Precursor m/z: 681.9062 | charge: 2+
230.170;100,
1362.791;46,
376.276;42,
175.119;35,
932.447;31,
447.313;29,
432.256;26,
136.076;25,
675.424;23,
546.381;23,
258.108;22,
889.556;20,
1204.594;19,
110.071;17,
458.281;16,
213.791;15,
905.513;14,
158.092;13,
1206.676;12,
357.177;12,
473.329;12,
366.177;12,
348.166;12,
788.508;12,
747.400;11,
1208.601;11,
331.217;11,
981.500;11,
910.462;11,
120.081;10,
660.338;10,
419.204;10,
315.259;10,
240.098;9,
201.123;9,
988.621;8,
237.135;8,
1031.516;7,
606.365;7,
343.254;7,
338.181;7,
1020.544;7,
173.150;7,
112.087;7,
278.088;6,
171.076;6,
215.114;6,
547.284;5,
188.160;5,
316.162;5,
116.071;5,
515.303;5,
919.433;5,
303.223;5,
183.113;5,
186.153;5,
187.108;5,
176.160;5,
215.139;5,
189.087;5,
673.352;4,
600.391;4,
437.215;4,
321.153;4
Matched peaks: 376.276 -> y1, 447.313 -> y2, 546.381 -> y3, 675.424 -> y4, 788.508 -> y5, 889.556 -> y6, 988.621 -> y7, 189.087 -> b2, 171.076 -> b2-H2O, 258.108 -> b3-H2O, 357.177 -> b4-H2O, 230.170 -> intact tag
Ranked matches:
1. TSSVVTLEVAK(+229.16) (0.99)
Modified residues: a TMT 6/10/11-plex tag on K11
Elemental formula: C57[13C]4H108N13[15N]O20
Calculated mass: 1361.7969 Da
Precursor mass error: +0.7 ppm
Intensity explained: 35%
Bonds covered: 8 of 10
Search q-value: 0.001
From protein: Afadin (AFDN, P55196)
Location: 1081-1091
Organism: Homo sapiens

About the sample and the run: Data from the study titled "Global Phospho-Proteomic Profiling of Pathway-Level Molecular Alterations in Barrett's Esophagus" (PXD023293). The biological material was derived from Homo sapiens. Sample details: material: esophageal biopsy; multiplexed: Barrett's esophagus, paired adjacent normal and non-Barrett's control biopsies. Protease for the digest: trypsin. Mass spectrometer used: Q Exactive HF-X. The peak lists were processed by MaxQuant, which moves fragments of known charge to their 1+ m/z.